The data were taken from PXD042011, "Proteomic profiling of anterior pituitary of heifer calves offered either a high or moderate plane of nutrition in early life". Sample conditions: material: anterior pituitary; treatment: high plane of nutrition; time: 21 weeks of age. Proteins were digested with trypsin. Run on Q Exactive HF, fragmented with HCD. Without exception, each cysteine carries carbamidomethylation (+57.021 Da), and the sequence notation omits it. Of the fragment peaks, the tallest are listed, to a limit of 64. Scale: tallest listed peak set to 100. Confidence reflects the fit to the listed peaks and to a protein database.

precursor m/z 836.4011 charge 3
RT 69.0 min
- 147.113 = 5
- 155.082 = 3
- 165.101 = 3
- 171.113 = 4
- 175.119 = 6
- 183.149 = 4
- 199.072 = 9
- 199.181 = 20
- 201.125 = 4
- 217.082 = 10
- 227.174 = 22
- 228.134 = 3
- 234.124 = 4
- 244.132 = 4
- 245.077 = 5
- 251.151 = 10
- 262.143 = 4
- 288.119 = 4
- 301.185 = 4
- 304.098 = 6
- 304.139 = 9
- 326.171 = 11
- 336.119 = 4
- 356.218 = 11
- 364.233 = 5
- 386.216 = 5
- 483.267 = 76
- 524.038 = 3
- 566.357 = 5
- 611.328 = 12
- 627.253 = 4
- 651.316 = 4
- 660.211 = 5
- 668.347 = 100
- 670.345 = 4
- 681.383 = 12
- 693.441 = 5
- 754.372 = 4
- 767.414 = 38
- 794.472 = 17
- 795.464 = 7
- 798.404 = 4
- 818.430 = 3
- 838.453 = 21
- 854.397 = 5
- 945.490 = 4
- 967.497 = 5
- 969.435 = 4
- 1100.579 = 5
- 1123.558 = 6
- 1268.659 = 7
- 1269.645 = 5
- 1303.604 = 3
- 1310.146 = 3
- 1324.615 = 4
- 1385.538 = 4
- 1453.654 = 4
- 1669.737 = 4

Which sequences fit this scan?
LLEPLDLGGGDEDESEAVGQPGGPR [99%]

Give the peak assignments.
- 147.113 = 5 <?>
- 155.082 = 3 <internal PG>
- 165.101 = 3 <y_3++>
- 171.113 = 4 <internal LG>
- 175.119 = 6 <y_1+>
- 183.149 = 4 <?>
- 199.072 = 9 <internal ES-H2O>
- 199.181 = 20 <a_2+>
- 201.125 = 4 <?>
- 217.082 = 10 <internal ES>
- 227.174 = 22 <b_2+>
- 228.134 = 3 <internal LGG>
- 234.124 = 4 <?>
- 244.132 = 4 <?>
- 245.077 = 5 <internal DE>
- 251.151 = 10 <?>
- 262.143 = 4 <?>
- 288.119 = 4 <internal SEA>
- 301.185 = 4 <?>
- 304.098 = 6 <?>
- 304.139 = 9 <?>
- 326.171 = 11 <internal PLD>
- 336.119 = 4 <?>
- 356.218 = 11 <b_3+>
- 364.233 = 5 <?>
- 386.216 = 5 <y_4+>
- 483.267 = 76 <y_5+>
- 524.038 = 3 <?>
- 566.357 = 5 <b_5+>
- 611.328 = 12 <y_6+>
- 627.253 = 4 <?>
- 651.316 = 4 <y_7-NH3+>
- 660.211 = 5 <?>
- 668.347 = 100 <y_7+>
- 670.345 = 4 <?>
- 681.383 = 12 <b_6+>
- 693.441 = 5 <?>
- 754.372 = 4 <?>
- 767.414 = 38 <y_8+>
- 794.472 = 17 <b_7+>
- 795.464 = 7 <?>
- 798.404 = 4 <?>
- 818.430 = 3 <?>
- 838.453 = 21 <y_9+>
- 854.397 = 5 <?>
- 945.490 = 4 <?>
- 967.497 = 5 <y_10+>
- 969.435 = 4 <?>
- 1100.579 = 5 <?>
- 1123.558 = 6 <?>
- 1268.659 = 7 <?>
- 1269.645 = 5 <?>
- 1303.604 = 3 <?>
- 1310.146 = 3 <?>
- 1324.615 = 4 <b_13+>
- 1385.538 = 4 <?>
- 1453.654 = 4 <b_14+>
- 1669.737 = 4 <b_16+>

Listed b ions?
b2, b3, b5, b6, b7, b13, b14 and b16.

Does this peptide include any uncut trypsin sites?
Count: 0.

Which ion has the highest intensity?
The peak at m/z 668.347 is assigned to y_7+, which represents the last 7 residues (GQPGGPR), charge 1+.